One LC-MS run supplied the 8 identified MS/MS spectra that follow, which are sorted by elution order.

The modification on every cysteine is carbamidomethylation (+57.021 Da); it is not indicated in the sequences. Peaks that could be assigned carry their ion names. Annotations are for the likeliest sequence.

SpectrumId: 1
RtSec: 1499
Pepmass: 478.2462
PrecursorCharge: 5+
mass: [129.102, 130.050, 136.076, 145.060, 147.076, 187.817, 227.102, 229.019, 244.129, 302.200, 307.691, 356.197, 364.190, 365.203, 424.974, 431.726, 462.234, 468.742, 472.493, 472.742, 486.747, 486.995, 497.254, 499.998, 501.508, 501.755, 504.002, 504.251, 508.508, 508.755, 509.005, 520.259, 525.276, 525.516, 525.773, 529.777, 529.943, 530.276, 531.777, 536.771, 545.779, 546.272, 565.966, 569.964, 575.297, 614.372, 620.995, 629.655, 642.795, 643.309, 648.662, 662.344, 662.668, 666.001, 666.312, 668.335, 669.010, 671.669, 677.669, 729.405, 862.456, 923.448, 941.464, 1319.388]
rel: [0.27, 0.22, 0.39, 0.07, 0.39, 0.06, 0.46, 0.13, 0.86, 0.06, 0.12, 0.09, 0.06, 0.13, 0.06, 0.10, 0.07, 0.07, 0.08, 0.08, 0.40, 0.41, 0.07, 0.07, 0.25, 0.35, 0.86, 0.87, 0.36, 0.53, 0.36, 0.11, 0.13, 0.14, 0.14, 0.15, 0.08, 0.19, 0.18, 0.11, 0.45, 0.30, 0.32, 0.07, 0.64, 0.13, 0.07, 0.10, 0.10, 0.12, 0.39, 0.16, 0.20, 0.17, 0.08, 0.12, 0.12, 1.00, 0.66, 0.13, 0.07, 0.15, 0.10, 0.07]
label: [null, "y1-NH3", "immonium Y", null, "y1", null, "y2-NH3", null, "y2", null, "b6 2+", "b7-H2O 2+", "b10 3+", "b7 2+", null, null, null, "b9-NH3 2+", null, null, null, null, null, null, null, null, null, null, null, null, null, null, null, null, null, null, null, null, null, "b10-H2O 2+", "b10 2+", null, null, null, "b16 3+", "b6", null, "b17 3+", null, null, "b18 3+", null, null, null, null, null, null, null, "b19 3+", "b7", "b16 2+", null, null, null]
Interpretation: KRGSGKDSHHPARTAHYGSLPQ
How sure: 0.90
Alternatives: n/a

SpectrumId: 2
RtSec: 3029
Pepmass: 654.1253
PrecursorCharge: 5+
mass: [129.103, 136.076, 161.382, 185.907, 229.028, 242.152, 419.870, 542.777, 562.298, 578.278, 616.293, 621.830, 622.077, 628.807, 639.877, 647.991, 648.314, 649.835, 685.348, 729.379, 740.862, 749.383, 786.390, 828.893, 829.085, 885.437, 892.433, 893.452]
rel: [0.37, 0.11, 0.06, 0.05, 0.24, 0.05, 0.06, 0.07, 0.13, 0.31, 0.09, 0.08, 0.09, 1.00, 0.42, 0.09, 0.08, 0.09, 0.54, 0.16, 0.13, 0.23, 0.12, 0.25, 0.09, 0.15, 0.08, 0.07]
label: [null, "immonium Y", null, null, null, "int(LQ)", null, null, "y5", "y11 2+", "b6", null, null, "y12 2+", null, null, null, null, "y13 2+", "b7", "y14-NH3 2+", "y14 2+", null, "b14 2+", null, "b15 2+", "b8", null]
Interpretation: KAEAESLYQSKYEELQITAGRHGDSVRNS
How sure: 0.90
Alternatives: n/a

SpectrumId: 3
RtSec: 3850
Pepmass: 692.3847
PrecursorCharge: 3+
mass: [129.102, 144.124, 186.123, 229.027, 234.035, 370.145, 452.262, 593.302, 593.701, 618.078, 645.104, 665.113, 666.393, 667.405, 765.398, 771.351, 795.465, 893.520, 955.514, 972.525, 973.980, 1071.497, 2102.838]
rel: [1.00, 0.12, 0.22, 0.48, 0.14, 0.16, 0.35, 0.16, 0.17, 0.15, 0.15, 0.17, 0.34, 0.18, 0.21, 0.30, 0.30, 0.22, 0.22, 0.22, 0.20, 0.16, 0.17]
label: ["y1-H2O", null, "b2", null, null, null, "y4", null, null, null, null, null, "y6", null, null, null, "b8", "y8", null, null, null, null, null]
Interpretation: KGLPQTAVCNLNITLPAHK
How sure: 0.90
Alternatives: n/a

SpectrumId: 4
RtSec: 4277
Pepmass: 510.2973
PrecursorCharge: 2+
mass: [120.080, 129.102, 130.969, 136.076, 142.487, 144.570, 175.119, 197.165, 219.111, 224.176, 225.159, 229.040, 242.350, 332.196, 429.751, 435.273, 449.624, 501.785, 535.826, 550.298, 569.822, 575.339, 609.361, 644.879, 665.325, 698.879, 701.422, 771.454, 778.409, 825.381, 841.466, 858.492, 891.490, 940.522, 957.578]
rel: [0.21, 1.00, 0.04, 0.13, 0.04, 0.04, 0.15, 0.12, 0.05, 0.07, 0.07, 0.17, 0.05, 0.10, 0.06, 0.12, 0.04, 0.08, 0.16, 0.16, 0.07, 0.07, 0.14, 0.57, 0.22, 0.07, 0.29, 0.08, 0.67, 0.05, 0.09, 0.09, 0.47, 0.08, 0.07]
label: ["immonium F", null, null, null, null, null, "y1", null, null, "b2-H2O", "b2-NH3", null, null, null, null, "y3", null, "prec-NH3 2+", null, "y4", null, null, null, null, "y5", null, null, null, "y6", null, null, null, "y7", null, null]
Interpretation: KLLDDLFR
How sure: 0.99
Alternatives: n/a

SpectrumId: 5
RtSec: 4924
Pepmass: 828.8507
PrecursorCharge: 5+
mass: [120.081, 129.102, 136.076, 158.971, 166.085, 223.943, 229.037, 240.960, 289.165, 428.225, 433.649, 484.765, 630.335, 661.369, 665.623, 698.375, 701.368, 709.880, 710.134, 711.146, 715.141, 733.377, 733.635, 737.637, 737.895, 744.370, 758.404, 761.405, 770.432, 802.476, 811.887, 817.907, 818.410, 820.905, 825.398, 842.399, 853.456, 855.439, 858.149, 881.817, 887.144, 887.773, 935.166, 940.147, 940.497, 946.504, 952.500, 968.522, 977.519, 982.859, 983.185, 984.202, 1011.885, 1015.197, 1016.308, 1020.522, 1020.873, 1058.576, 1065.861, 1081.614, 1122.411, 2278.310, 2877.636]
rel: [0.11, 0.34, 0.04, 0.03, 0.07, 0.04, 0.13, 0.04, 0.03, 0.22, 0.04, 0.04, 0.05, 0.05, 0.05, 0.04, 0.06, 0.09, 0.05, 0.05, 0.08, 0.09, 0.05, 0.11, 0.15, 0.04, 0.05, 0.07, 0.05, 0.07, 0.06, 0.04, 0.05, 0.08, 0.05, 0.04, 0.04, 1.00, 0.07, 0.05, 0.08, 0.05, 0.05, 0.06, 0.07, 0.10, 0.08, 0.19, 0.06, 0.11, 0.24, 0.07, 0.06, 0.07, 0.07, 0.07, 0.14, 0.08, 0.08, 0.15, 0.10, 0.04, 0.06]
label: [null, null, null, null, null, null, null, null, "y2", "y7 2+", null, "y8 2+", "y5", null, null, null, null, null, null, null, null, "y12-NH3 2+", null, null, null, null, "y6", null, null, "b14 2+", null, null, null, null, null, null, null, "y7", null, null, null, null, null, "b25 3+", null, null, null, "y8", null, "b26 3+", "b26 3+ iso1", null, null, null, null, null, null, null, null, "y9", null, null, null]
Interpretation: KVGQVIRVICILSHPIKNTNDANSCQIIIPQNQVNR
How sure: 0.90
Alternatives: n/a

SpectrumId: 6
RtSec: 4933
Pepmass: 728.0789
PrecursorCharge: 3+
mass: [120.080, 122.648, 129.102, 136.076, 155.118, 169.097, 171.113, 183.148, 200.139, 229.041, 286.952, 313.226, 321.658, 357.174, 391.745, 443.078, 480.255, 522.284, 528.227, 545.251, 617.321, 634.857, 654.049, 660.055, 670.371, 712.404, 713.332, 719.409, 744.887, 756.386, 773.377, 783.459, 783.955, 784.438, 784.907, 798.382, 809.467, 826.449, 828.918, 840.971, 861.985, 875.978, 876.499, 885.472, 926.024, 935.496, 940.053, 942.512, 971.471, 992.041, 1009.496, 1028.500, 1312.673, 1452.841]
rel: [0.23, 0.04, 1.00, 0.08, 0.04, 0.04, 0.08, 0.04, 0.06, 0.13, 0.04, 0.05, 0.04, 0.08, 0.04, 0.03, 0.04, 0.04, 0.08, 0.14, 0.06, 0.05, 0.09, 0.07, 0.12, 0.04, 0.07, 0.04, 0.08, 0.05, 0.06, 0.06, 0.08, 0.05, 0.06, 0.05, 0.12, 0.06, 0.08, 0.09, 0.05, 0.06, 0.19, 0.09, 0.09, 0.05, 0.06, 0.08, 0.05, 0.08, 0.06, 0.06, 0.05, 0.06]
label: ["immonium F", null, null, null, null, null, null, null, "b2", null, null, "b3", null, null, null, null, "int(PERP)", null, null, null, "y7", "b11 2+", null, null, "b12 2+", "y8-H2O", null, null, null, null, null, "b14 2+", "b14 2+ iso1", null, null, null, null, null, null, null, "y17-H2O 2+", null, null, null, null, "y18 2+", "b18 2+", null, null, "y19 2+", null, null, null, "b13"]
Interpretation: KALESPERPFLAILGGAKVAD
How sure: 0.90
Alternatives: n/a

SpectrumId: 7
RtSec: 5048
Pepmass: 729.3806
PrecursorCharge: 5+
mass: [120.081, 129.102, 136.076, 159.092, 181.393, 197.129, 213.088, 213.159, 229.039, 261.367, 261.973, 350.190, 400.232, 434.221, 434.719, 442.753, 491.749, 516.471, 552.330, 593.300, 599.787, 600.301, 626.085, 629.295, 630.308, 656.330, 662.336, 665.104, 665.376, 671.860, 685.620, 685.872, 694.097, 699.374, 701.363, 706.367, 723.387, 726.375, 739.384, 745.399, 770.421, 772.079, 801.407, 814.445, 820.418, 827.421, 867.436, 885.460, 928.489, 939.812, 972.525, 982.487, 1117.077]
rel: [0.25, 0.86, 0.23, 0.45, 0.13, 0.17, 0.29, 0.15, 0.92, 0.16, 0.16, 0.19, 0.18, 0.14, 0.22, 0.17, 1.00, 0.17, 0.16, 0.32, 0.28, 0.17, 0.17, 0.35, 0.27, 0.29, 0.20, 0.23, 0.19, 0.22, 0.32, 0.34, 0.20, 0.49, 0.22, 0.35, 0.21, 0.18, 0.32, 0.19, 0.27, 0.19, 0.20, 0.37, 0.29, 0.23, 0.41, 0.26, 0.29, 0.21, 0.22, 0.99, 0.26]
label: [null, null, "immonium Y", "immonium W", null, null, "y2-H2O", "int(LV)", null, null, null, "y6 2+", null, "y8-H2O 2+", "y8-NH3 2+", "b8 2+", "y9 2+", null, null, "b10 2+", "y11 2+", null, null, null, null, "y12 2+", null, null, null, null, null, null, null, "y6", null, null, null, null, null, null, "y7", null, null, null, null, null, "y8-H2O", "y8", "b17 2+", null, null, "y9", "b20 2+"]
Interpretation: KNRPTSISWDGLDSGKLYTLVLTDPDAPSRKDP
How sure: 0.90
Alternatives: n/a

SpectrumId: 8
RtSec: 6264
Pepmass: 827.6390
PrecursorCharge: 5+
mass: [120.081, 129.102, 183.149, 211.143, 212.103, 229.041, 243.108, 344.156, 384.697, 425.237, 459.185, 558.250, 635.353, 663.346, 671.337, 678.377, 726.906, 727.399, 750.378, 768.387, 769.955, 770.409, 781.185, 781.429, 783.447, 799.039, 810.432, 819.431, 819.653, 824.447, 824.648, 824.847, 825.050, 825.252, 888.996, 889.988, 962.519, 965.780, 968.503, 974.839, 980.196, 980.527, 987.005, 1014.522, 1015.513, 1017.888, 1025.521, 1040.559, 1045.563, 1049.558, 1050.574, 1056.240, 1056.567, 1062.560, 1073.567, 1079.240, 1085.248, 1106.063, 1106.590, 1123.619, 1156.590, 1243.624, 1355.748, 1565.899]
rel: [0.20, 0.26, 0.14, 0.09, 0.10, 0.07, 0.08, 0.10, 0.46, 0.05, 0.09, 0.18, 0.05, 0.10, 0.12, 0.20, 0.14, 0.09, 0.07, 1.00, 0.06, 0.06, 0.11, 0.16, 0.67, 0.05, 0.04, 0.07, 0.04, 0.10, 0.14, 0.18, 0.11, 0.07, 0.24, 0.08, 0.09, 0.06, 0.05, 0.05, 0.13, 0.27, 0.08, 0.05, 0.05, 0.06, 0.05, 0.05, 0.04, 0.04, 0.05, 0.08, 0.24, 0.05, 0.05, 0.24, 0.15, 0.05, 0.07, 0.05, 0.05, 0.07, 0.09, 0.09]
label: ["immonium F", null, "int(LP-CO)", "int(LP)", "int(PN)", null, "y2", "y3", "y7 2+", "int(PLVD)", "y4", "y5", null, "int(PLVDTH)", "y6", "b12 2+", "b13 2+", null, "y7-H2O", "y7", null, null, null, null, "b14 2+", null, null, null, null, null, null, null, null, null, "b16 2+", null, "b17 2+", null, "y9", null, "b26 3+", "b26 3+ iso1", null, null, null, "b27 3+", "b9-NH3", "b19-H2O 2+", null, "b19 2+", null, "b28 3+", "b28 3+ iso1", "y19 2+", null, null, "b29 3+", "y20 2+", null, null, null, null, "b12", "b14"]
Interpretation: KLLEGEESRISLPLPNFSSLNLRETNLDSLPLVDTHS
How sure: 0.90
Alternatives: n/a

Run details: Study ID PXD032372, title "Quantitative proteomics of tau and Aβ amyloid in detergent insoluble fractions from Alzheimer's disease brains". The material is from Homo sapiens. The sample: material: frontal cortex; clinical group: Alzheimer's disease. The proteins were cleaved with Lys-N. Acquired on Orbitrap Eclipse with HCD.